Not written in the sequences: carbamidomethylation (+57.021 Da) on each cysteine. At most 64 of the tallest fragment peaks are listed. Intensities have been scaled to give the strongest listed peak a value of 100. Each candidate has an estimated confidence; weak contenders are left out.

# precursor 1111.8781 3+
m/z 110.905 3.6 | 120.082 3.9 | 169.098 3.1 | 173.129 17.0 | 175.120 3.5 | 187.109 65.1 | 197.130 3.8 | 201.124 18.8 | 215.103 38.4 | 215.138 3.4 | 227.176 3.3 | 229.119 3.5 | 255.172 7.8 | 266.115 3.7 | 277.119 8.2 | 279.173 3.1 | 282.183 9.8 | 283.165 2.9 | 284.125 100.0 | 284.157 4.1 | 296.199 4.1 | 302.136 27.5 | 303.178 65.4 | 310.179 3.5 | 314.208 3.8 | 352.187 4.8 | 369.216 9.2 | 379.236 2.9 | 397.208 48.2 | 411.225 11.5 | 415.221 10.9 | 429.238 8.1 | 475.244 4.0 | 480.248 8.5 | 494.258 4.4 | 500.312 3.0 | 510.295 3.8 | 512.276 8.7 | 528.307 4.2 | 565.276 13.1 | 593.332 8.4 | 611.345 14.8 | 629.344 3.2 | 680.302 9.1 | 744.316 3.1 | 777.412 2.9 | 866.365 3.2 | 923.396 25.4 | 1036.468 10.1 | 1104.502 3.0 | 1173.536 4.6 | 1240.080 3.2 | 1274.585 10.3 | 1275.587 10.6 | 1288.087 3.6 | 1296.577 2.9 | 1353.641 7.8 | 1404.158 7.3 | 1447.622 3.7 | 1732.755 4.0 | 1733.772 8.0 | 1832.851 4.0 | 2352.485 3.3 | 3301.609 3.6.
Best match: DVSLLTIDNGVFEVVATNGDTHLGGEDFDQR [very high]
Modifications: none | Elemental formula: C143H221N39O53 | Mass error: +9.8 ppm | Share of listed intensity explained: 79% | Bond coverage: 16 of 30 | Protein match: Endoplasmic reticulum chaperone BiP (HSPA5, P11021) | Protein's organism: Homo sapiens | Residues the ladder does not order: D1-V2, D8-V15, A16-D20, G25-E26, F28-D29
Fragment ions: 175.12 is y1; 303.18 is y2; 565.28 is y4; 680.30 is y5; 866.37 is y7; 923.40 is y8; 1036.47 is y9; 1173.54 is y10; 1274.59 is y11; 1732.76 is y16; 1296.58 is y24^2; 215.10 is b2; 302.14 is b3; 415.22 is b4; 528.31 is b5; 629.34 is b6; 1288.09 is y24-NH3^2; 284.13 is b3-H2O; 397.21 is b4-H2O; 510.30 is b5-H2O; 611.35 is b6-H2O; 187.11 is a2; 500.31 is a5; 173.13 is internal SL-CO; 197.13 is internal LT-H2O; 201.12 is internal SL; 215.14 is internal LT; 227.18 is internal LL; 229.12 is internal ID; 277.12 is internal FE; 296.20 is internal SLL-H2O; 314.21 is internal SLL; 120.08 is imm. F; 1275.59 is y11 13C; 1733.77 is y16 13C

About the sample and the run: The sample analysed here came from Homo sapiens. Fragmentation: HCD.